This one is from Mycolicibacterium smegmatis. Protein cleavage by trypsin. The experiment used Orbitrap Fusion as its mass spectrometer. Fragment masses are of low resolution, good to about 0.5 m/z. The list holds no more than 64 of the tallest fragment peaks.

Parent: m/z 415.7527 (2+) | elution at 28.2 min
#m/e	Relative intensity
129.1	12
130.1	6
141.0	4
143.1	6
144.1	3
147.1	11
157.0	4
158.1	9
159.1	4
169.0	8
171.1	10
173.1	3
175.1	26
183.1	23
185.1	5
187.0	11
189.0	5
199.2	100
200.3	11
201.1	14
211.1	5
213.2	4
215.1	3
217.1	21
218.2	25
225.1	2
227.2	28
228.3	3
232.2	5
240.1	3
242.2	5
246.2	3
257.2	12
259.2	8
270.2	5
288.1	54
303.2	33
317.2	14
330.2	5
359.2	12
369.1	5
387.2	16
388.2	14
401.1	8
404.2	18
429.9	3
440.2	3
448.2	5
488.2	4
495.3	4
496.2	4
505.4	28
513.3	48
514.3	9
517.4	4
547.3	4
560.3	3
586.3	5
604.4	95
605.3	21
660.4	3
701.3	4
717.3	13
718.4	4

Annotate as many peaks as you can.
y1 +K (147.1); y2 +A (218.2); y3 +V (317.2); y5^2+ +EA (259.2); y6 +S (604.4); y6^2+ (303.2); y7 +L (717.3); y7^2+ (359.2); b2 +LL (227.2); y1-18 (129.1); y2-17 (201.1); y6-18 (586.3); a2 (199.2); y6 iso1 (605.3); y7 iso1 (718.4)

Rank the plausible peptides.
* LLSEAVAK, confident

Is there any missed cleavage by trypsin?
The peptide contains none.